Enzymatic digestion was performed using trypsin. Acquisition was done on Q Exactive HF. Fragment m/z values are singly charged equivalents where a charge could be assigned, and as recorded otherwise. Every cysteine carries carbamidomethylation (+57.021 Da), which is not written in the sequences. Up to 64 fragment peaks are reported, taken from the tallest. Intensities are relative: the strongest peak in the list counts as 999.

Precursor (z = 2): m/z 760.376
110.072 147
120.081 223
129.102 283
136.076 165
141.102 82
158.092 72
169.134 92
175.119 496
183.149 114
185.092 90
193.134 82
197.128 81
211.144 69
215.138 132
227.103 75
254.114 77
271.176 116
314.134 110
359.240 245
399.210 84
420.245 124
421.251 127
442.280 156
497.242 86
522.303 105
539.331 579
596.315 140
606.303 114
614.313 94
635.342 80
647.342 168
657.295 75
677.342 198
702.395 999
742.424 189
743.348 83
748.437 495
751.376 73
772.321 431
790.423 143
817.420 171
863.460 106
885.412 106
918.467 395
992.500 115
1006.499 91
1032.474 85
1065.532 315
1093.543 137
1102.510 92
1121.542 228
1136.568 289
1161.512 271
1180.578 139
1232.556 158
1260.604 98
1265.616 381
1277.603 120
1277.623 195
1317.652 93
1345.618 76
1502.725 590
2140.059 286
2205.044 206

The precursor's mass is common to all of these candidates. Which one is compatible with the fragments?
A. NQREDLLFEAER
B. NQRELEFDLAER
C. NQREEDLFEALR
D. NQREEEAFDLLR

NQREEDLFEALR, choice C.

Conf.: confident
Matched peaks: 120.081 [imm(F)], 158.092 [y_1-NH3], 175.119 [y_1], 271.176 [y_2-NH3], 359.240 [y_3], 399.210 [b_3], 635.342 [y_5], 657.295 [b_5], 748.437 [y_6], 751.376 [parent-H2O²⁺], 772.321 [b_6], 863.460 [y_7], 885.412 [b_7], 992.500 [y_8], 1032.474 [b_8], 1121.542 [y_9], 1161.512 [b_9], 1232.556 [b_10], 1260.604 [y_10-NH3], 1277.623 [y_10], 1345.618 [b_11]